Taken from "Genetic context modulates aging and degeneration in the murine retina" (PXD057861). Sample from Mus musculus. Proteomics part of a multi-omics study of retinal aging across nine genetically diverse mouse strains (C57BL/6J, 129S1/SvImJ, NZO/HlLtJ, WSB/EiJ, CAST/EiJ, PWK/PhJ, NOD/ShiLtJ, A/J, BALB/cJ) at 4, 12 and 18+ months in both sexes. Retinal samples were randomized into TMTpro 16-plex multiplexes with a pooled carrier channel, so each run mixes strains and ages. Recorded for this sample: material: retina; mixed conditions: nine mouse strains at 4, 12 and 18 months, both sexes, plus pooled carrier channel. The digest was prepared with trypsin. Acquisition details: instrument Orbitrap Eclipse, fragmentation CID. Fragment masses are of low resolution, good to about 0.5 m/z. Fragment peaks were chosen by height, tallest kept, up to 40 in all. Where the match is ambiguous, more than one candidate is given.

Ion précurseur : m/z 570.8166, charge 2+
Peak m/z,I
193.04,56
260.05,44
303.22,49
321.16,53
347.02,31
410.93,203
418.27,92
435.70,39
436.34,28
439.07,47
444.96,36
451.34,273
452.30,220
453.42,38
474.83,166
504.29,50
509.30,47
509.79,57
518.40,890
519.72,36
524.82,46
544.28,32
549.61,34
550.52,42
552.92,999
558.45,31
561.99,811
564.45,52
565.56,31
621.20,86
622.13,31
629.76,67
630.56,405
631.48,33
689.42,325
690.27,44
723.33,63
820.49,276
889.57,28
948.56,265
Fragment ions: parent-H2O 2+ = 561.99, b4 = 689.42, b5 = 820.49, b6 = 948.56, b1 = 418.27, y7 = 723.33, y2 = 193.04, y3 = 321.16, y3-H2O = 303.22, b4 13C = 690.27, b3-H2O = 558.45
Candidate: (tmtpro)-LTGLMQSS (0.99)
PTMs: a TMTpro tag on the N-terminus; Molecular formula: C42[13C]7H86N10[15N]2O16S; Theoretical neutral mass: 1139.6181 Da; Precursor error: +0.5 ppm; Explained intensity: 34%; Bond coverage: 4 of 7; Protein: Regulator of G-protein signaling 6 (Rgs6, Q9Z2H2)